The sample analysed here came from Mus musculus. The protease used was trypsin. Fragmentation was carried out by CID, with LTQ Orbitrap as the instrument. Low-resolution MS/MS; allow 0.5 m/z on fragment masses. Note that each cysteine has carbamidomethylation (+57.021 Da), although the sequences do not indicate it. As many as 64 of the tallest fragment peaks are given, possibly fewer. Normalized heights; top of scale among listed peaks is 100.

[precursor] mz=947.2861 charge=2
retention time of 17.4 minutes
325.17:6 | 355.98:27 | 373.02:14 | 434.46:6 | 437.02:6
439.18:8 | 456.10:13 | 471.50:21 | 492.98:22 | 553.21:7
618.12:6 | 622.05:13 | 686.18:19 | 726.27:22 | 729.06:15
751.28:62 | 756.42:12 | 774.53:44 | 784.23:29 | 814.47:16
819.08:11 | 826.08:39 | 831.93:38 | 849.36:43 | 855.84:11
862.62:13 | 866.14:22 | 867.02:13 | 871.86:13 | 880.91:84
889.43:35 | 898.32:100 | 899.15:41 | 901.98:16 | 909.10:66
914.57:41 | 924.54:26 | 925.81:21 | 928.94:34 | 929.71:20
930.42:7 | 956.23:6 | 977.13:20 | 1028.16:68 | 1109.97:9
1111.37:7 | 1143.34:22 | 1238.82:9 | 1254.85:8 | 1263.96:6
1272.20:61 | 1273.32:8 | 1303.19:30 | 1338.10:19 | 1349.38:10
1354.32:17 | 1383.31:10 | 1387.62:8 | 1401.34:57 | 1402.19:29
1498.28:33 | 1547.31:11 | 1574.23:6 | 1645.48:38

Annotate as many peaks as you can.
355.98 b3-NH3, 373.02 b3, 492.98 y4, 622.05 y5, 686.18 b6-H3PO4, 751.28 y6, 774.53 b13-H3PO4²⁺, 784.23 b6, 831.93 b14-H3PO4²⁺, 866.14 y7, 867.02 y7 iso1, 880.91 b14²⁺, 898.32 prec-H3PO4²⁺, 930.42 b8-H3PO4, 977.13 y8-H2O, 1028.16 b8, 1143.34 b9, 1272.20 b10, 1273.32 b10 iso1, 1303.19 b11-H3PO4, 1354.32 y11, 1383.31 b11-H2O, 1401.34 b11, 1402.19 b11 iso1, 1498.28 b12-H2O, 1547.31 b13-H3PO4, 1645.48 b13

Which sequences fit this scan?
{"KEDS(+79.97)DEDEDEEDEDD": "99%"}

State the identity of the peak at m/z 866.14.
You are looking at y7 at m/z 866.14, which corresponds to the last 7 residues (DEEDEDD), charge 1+.

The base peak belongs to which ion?
The peak at m/z 898.32 is the ion prec-H3PO4²⁺, which here means the whole peptide after loss of phosphoric acid.